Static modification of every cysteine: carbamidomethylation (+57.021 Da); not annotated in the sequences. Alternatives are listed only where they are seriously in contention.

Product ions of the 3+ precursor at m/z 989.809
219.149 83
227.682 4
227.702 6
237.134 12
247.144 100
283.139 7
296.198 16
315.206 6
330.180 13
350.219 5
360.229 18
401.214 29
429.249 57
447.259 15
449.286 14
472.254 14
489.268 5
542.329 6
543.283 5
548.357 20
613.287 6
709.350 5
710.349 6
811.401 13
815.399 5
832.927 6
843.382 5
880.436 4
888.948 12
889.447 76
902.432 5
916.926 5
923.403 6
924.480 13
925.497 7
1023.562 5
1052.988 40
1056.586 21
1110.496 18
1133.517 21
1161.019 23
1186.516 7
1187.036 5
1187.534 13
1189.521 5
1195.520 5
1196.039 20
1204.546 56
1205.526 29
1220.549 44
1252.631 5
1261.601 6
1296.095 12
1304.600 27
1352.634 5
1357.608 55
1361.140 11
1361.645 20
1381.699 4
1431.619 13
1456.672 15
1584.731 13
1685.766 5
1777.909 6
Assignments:
- y3 +PER, 401.21
- y4 +A, 472.25
- y5 +A, 543.28
- y8 +GNT, 815.40
- y9 +S, 902.43
- y12 +GSS, 1133.52
- y13 +S, 1220.55
- y14 +H, 1357.61
- y15 +V, 1456.67
- y16 +Q, 1584.73
- y17 +T, 1685.77
- y18 2+ +F, 916.93
- y21 2+ +GTN, 1052.99
- y22 2+ +D, 1110.50
- y23 2+ +T, 1161.02
- y24 2+ +S, 1204.55
- y26 2+ +SI, 1304.60
- y27 2+ +I, 1361.14
- b2 +FV, 247.14
- b3 +I, 360.23
- b4 +S, 447.26
- y24-H2O 2+, 1195.52
- y24-NH3 2+, 1196.04
- y26-NH3 2+, 1296.10
- y27-NH3 2+, 1352.63
- b4-H2O, 429.25
- b5-H2O, 542.33
- a2, 219.15
- VH internal, 237.13
- y27 2+ M+1, 1361.65
Ranking:
* FVISISTDGTNFTQVHSGSSSGNTAAPER, 0.99
PTMs: none | Chemical formula: C125H195N37O47 | Matched intensity: 66% | Neutral mass: 2966.405 Da | Order not shown by the fragments: F1-V2, G9-N11, G18-S20, G22-T24, P27-R29

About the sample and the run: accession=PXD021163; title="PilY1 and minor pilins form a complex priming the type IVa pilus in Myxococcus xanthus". The specimen is from Myxococcus xanthus DK 1622. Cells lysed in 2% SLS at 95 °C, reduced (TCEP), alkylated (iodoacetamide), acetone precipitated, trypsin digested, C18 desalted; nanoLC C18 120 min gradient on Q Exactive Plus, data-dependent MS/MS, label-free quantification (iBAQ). The sample: strain: DK1622 derivative. The peptides result from digestion with trypsin.